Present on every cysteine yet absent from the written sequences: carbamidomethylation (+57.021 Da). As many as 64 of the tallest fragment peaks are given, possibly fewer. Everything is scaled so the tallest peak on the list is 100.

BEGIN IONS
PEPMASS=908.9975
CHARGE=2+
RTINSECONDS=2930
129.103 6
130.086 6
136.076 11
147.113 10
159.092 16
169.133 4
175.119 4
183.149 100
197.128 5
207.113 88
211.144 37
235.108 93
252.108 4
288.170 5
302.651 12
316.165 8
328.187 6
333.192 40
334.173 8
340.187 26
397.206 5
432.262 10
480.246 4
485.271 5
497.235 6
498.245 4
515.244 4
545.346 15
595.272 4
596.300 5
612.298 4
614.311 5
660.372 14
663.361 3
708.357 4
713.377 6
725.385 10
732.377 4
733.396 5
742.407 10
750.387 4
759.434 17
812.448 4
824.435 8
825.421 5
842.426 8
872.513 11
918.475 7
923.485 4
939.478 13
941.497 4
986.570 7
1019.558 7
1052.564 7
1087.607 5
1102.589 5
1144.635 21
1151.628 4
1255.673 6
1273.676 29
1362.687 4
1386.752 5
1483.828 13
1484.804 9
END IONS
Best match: SFVPIEGTNLVDLVWK (99%)
Mods: none
Theoretical neutral mass: 1815.9771 Da
Intensity explained: 78%
Bond coverage: 14 of 15
Organism: Echinococcus multilocularis
Ions assigned:
internal PI-CO	183.149
b2	235.108
a2	207.113
y2	333.192
internal PI	211.144
y11	1273.676
internal PIE	340.187
y10	1144.635
y6	759.434
immonium W	159.092
y4	545.346
y5	660.372
y13	1483.828
y7	872.513
y1	147.113
y13^2	742.407
y3	432.262
b14	1484.804
b3	334.173
b3-H2O	316.165
y8	986.570
y11-H2O	1255.673
y1-NH3	130.086
internal LVD	328.187
y1-H2O	129.103
y12	1386.752
internal VP	197.128
y8-NH3^2	485.271
y9	1087.607
y13-H2O^2	733.396
internal PIEG	397.206
internal PIEGTN	612.298
internal VP-CO	169.133

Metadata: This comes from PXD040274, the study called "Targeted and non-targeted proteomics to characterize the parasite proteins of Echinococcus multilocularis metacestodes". This sample is of Echinococcus multilocularis origin. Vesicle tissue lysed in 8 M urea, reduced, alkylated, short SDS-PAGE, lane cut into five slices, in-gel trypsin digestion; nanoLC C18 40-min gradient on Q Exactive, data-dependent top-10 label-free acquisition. Recorded for this sample: material: metacestode vesicle tissue; method: nanoLC C18, Q Exactive, data-dependent label-free. Protein cleavage by trypsin. The experiment used HCD for fragmentation.